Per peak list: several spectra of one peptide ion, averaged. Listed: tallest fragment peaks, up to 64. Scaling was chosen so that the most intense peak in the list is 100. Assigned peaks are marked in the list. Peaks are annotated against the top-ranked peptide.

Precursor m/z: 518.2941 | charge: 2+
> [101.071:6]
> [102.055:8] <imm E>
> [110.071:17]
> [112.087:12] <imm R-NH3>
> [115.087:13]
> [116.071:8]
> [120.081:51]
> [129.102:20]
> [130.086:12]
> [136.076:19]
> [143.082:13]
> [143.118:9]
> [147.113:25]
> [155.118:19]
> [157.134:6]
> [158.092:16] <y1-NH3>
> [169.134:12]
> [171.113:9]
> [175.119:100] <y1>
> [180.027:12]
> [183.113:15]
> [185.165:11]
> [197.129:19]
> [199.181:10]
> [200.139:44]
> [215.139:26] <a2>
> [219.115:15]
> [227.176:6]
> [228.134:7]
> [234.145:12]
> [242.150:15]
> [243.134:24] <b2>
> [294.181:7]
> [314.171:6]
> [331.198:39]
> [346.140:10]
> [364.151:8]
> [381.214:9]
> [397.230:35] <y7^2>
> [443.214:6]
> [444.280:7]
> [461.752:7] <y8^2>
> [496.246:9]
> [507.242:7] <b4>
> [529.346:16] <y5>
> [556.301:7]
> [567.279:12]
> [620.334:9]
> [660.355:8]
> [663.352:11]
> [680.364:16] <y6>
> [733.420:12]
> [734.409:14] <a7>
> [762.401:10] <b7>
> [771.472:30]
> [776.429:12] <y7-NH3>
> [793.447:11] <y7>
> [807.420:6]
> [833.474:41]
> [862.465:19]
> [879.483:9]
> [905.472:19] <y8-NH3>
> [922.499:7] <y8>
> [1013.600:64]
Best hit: LEIEAIAVR plus a sodium ion in place of a proton (+21.982 Da), site not determined
Probability: 75%
Other candidates: IEIEAIAVR with a sodium ion in place of a proton (+21.982 Da); the site is not settled (confidence 20%)
Mass alone cannot separate the I and L versions.

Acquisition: Biological source: Escherichia coli. Which fragmentation method? HCD.